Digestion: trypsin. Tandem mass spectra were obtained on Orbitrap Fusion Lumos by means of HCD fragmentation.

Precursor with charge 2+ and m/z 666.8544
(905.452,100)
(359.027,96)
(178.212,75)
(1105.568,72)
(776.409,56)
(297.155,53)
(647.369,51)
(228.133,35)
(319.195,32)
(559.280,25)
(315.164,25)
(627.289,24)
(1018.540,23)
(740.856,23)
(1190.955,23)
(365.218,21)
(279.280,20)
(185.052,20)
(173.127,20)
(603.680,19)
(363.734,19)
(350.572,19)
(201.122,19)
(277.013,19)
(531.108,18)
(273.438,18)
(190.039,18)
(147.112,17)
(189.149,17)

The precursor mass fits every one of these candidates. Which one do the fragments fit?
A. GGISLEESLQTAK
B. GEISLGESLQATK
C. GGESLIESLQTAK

Option A: GGISLEESLQTAK.

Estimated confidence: very high, 99%
Fragment matches:
905.452 y8+
1105.568 y10+
776.409 y7+
297.155 b4-H2O+
647.369 y6+
228.133 b3+
319.195 y3+
315.164 b4+
1018.540 y9+
201.122 y2-NH3+
147.112 y1+